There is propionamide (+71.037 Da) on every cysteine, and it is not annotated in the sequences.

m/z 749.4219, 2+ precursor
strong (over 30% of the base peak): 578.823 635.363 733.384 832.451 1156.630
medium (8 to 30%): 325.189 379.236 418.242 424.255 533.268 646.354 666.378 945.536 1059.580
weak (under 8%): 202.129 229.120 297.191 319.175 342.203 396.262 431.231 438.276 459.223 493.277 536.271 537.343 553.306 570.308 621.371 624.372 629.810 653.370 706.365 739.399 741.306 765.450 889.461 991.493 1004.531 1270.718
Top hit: DILPNLVSLDVSGR
Match confidence: very strong, 99%
Modified residues: none | Formula: C65H112N18O22 | Theoretical neutral mass: 1496.8199 Da | Error: +6.3 ppm | Explained intensity: 88% | Cleavages seen: 10 of 13 | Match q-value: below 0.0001 | Protein: Protein zyg-11 homolog B (ZYG11B, Q9C0D3) | Protein positions: 263-276 | Taxon: Homo sapiens | Measured neutral mass: 1496.829 Da
Fragment matches: {"y3": 319.175, "y4": 418.242, "y5": 533.268, "y6": 646.354, "y7": 733.384, "y8": 832.451, "y9": 945.536, "y10": 1059.580, "y11": 1156.630, "y11^2": 578.823, "y12^2": 635.363, "b2": 229.120, "b3": 342.203, "b5": 553.306, "b6": 666.378, "b7": 765.450, "y11-NH3^2": 570.308, "b5-NH3": 536.271, "internal LPN": 325.189, "internal PNLV": 424.255, "internal PNLVSL": 624.372}

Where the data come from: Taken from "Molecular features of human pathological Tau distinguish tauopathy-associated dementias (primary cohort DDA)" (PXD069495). Species sampled: Homo sapiens. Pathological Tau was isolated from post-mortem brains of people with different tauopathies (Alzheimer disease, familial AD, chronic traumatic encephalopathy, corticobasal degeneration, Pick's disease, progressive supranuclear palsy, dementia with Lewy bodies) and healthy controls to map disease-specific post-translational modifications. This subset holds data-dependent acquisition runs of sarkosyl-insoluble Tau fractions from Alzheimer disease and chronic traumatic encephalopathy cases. Sample details: material: cerebral cortex; clinical group: chronic traumatic encephalopathy; extract: sarkosyl-insoluble fraction. The protein sample was treated with trypsin for digestion. The experiment used timsTOF Pro as its mass spectrometer.